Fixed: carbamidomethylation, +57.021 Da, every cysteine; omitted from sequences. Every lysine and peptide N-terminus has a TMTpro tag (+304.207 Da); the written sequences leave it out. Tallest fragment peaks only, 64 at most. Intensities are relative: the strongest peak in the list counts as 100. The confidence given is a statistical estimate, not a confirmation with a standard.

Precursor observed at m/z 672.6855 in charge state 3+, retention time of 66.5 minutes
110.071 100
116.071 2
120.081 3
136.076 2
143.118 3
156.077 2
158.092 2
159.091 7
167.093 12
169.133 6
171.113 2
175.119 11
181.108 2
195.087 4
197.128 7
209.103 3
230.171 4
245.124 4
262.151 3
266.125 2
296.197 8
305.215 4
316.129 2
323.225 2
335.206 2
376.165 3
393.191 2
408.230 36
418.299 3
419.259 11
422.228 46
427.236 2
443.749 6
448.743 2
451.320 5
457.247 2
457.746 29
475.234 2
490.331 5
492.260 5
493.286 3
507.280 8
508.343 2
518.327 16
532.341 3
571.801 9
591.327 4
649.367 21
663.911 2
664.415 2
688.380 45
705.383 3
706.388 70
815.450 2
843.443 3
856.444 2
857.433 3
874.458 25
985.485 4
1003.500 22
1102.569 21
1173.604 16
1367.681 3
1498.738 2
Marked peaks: 110.071: immonium H; 143.118: int AV-CO; 158.092: y1-NH3; 159.091: immonium W; 167.093: int GH-CO; 169.133: int PV-CO; 171.113: int AV; 175.119: y1; 181.108: int HA-CO; 195.087: int GH; 197.128: int PV; 209.103: int HA; 245.124: y2-NH3; 262.151: y2; 266.125: int GHA; 296.197: int PVV; 305.215: whole tag; 316.129: int EW; 376.165: y3-NH3; 393.191: y3; 419.259: b1; 422.228: b5++; 427.236: int PVVM; 448.743: b6-H2O++; 457.746: b6++; 475.234: y4-NH3; 490.331: a2; 492.260: y4; 507.280: b7++; 518.327: b2; 571.801: b8++; 591.327: y5; 649.367: b3; 688.380: y6; 706.388: b4; 815.450: a5; 843.443: b5; 856.444: y7-H2O; 857.433: y7-NH3; 874.458: y7; 985.485: y8-H2O; 1003.500: y8; 1102.569: y9; 1173.604: y10; 1367.681: y12; 1498.738: y13
Best match: NVMGHAVEWPVVMSR
Confidence: 99%
Lower-ranked matches: -
Modifications: only the fixed ones; Calculated monoisotopic mass: 2015.0406 Da; Precursor mass error: -2.9 ppm; Intensity explained: 87%; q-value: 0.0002; Source protein: Serine/threonine-protein kinase ATR (ATR, Q13535); Residues: 163-177; Neutral mass: 2015.035 Da; Order taken from the database: none

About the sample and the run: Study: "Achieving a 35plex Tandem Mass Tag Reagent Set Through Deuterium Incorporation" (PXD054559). Sample: Homo sapiens. Proteolysis was carried out with trypsin. Fragmentation mode: HCD.